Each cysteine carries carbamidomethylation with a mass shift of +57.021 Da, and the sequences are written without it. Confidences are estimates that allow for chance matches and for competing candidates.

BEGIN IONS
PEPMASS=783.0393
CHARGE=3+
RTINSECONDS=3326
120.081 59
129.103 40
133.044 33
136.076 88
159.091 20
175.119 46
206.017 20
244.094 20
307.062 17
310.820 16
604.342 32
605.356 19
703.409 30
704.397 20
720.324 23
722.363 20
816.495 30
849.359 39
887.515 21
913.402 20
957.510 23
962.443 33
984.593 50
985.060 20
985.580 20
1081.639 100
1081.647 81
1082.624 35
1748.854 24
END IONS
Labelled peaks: 175.119 is y_1 +R; 604.342 is y_5; 703.409 is y_6 +V; 816.495 is y_7 +L; 984.593 is y_9 +PA; 1081.639 is y_10 +P; 244.094 is internal DQ; 120.081 is F immonium; 133.044 is C(cam) immonium; 136.076 is Y immonium
Plausible peptides:
1) SFDQASSGYYCPPALVTITNR	strong
Backbone bonds with an ion: 6 of 20
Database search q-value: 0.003
Species: Homo sapiens

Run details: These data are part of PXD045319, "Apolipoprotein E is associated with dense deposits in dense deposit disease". Sample species: Homo sapiens. Recorded for this sample: material: laser-microdissected glomeruli (FFPE kidney biopsy). Digested with trypsin.